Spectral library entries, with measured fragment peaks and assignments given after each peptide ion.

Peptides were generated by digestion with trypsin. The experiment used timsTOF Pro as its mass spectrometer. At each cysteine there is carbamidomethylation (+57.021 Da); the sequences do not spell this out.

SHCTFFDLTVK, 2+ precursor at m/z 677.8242
225.094 54 b2+
261.111 23
298.084 31
298.094 35 HC internal
347.226 99 y3+
356.106 25
385.126 92 b3+
409.151 29 CTF internal
410.175 68
441.151 26
448.674 35
459.224 29
460.310 97 y4+
477.184 22
487.174 23
493.206 23
542.242 23
543.193 31
546.232 55 b9-H2O++
575.337 74 y5+
591.255 26
593.754 26
596.251 31
596.307 25
600.665 37
614.313 25
615.229 90 b5-H2O+
623.294 23
633.233 60 b5+
634.310 103 y10++
634.805 213
639.301 37
651.301 83
659.353 26
668.821 47 p-H2O++
669.823 47
671.250 60
690.355 26
697.354 28
722.406 121 y6+
735.398 23
762.372 23
767.334 24
780.308 99 b6+
867.370 30
869.371 29
869.471 119 y7+
871.467 57
878.312 23
895.333 92 b7+
896.341 95 b7+ isotope
910.422 27
970.524 194 y8+
1008.426 27 b8+
1021.530 24
1023.432 31
1065.445 26
1091.468 67 b9-H2O+
1109.474 32 b9+
1110.464 25
1130.553 468 y9+
1170.545 23
1302.592 46
1354.641 999 p+
Reliability: 99%

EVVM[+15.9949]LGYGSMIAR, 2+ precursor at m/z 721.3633
229.116 55 b2+
310.174 47 b3-H2O+
318.144 41 M[+15.9949]LG internal
328.178 39
328.187 46 b3+
359.242 42 y3+
417.219 41
433.175 34
445.211 38
457.209 115 b4-H2O+
462.233 64
475.220 70 b4+
534.247 63
557.771 49 y10++
560.737 36
575.301 67
588.306 74 b5+
607.300 108 y11++
626.309 81
634.331 319 y6+
646.763 178
650.331 35
655.772 112
662.279 35
668.775 119
681.783 36
689.361 156 p-CH4SO++
690.791 113
694.788 39
699.297 246
704.355 67
743.351 54
785.283 36
797.394 272 y7+
806.414 48
813.391 43
854.415 999 y8+
856.446 46
870.415 83
906.343 36
967.500 454 y9+
979.552 35
983.496 43
1050.537 124 y10-CH4SO+
1114.541 171 y10+
1115.529 54
1138.487 77
1182.516 45
1195.601 48 y11-H2O+
1213.599 125 y11+
1274.503 72
1289.521 78
1317.537 141
1336.547 269
1349.550 56
1354.553 392
1359.706 160
1380.575 253
1397.584 519
1405.583 56
1424.595 130
1442.610 252
1456.687 61
1619.749 39
Reliability: 99%

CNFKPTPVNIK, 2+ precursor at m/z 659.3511
258.050 42 b2-NH3+
275.082 74 b2+
308.151 29
311.166 32
329.210 43
357.215 46 y3-NH3+
374.233 50 y3+
377.127 39
394.150 72 a3+
397.264 34
398.251 32
400.697 70
401.190 58
404.136 52 b3-H2O+
405.147 29
413.174 39
422.148 156 b3+
423.183 44
430.708 40
437.180 46
440.131 40
440.268 30 y8-NH3++
449.286 37
457.710 31
458.735 35
462.730 39
464.227 42 b8-NH3++
498.178 28
515.205 29
516.189 29
517.203 35
522.247 41
533.217 65 b4-NH3+
538.219 35
538.289 44
567.307 37
570.359 167 y5+
579.355 47
580.300 36
588.309 29
613.822 31
622.353 141 PTPVNI internal
637.376 37
639.370 53
649.328 44
650.802 55
650.846 31 p-NH3++
651.348 151
671.410 122 y6+
672.376 29
709.349 33
740.325 28
748.345 115 b6+
750.451 163 y7-H2O+
768.459 958 y7+
768.624 39
784.447 32
861.375 28
896.559 98 y8+
924.352 36
929.444 30
944.461 100 b8+
1058.503 306 b9+
1317.695 999 p+
Reliability: 99%